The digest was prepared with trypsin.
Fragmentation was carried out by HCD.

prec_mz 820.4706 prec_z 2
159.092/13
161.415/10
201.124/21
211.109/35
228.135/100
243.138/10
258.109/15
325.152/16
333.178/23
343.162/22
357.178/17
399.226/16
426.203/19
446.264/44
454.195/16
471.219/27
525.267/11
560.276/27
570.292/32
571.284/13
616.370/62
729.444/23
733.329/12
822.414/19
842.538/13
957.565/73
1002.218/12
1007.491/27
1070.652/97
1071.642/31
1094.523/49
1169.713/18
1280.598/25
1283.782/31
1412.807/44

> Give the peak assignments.
| m/z | ion |
|---|---|
| 333.178 | y3 +ADK |
| 446.264 | y4 +I |
| 616.370 | y6 +GI |
| 729.444 | y7 +I |
| 842.538 | y8 +L |
| 957.565 | y9 +D |
| 1070.652 | y10 +I |
| 1169.713 | y11 +V |
| 1412.807 | y13 +EN |
| 228.135 | b2 +VQ |
| 357.178 | b3 +E |
| 471.219 | b4 +N |
| 570.292 | b5 +V |
| 211.109 | b2-NH3 |
| 454.195 | b4-NH3 |
| 258.109 | internal QE |
| 325.152 | internal ENV-H2O |
| 343.162 | internal ENV |
| 399.226 | internal DLIG |

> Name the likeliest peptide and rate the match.
VQENVIDLIGIIADK
Confidence: 99%

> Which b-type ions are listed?
b2, b3, b4 and b5.

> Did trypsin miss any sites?
Missed sites: 0.

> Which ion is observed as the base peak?
At m/z 228.135: b2, corresponding to the first 2 residues (VQ), charge 1+.

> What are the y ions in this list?
y3, y4, y6, y7, y8, y9, y10, y11 and y13.